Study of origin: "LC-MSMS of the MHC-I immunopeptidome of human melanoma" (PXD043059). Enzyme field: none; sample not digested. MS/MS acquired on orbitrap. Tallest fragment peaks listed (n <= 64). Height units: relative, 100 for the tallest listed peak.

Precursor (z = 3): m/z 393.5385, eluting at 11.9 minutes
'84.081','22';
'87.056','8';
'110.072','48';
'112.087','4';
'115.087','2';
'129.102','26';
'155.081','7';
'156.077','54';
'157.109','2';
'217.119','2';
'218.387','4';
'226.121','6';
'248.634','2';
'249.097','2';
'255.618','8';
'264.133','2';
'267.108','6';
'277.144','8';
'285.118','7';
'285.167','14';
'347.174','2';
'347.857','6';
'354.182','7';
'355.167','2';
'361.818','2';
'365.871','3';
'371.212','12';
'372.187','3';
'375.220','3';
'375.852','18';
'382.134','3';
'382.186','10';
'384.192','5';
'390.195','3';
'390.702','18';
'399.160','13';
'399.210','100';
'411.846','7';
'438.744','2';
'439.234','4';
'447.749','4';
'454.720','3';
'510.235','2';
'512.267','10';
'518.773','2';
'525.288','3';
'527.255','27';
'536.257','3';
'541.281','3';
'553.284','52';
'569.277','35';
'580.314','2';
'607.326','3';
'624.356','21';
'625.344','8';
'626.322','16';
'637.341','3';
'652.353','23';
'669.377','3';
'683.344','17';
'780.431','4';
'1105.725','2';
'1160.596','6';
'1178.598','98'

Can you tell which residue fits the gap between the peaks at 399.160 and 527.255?
A residue mass of 128.095, that of lysine (K), matches the observed gap of 128.095.

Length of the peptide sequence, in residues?
It contains 10 residues.

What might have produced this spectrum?
1) RQNPGVKNEH [0.99]

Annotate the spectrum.
m/z 84.081: immonium K-NH3
m/z 87.056: immonium N
m/z 110.072: immonium H
m/z 112.087: immonium R-NH3
m/z 155.081: PG internal
m/z 156.077: y1
m/z 248.634: b4(2+)
m/z 255.618: y4-NH3(2+)
m/z 264.133: y4(2+)
m/z 267.108: y2-H2O
m/z 277.144: b5(2+)
m/z 285.118: y2
m/z 285.167: b2
m/z 371.212: a3
m/z 372.187: KNE internal
m/z 382.134: y3-NH3
m/z 382.186: b3-NH3
m/z 390.702: y7(2+)
m/z 399.160: y3
m/z 399.210: b3
m/z 438.744: b8-H2O(2+)
m/z 439.234: b8-NH3(2+)
m/z 447.749: b8(2+)
m/z 510.235: y4-NH3
m/z 512.267: b9(2+)
m/z 525.288: a5
m/z 527.255: y4
m/z 536.257: b5-NH3
m/z 553.284: b5
m/z 624.356: a6
m/z 626.322: y5
m/z 652.353: b6
m/z 683.344: y6
m/z 1178.598: parent

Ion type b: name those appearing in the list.
b2, b3, b4, b5, b6, b8 and b9.

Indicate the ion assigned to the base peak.
You are looking at b3 at m/z 399.210, which corresponds to the first 3 residues (RQN), charge 1+.

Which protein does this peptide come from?
Protein transport protein Sec16A (SEC16A, O15027), residues 318 to 327.